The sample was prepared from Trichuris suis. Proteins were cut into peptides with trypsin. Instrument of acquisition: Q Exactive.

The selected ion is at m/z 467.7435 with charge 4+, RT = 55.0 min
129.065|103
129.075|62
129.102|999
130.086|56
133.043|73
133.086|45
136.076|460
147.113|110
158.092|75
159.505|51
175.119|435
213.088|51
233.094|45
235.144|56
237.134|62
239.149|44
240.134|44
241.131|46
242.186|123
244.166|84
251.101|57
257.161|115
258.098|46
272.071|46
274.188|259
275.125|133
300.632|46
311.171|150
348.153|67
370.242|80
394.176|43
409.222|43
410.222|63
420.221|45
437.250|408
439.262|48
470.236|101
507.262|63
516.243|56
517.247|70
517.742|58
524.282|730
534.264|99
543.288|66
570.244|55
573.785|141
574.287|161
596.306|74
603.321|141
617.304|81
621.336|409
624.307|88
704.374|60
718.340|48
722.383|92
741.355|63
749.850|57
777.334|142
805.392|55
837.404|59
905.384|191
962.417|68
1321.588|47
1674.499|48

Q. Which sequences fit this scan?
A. LKQC[Carbamidomethyl]FTRPDTPSYVR
Certainty: 99%

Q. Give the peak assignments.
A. 524.282: y4 | 136.076: immonium Y | 175.119: y1 | 621.336: y5 | 437.250: y3 | 274.188: y2 | 574.287: b9++ iso1 | 311.171: y5++ | 603.321: y5-H2O | 573.785: b9++ | 242.186: b2 | 257.161: y2-NH3 | 470.236: int(TRPD) | 722.383: y6 | 624.307: b10++ | 370.242: b3 | 158.092: y1-NH3 | 596.306: y10++ | 133.043: immonium C(cam) | 348.153: int(PSY) | 741.355: y12-NH3++ | 507.262: y4-NH3 | 704.374: y6-H2O | 837.404: y7 | 749.850: y12++ | 251.101: int(SY) | 213.088: int(PD) | 233.094: int(SY-H2O) | 420.221: y3-NH3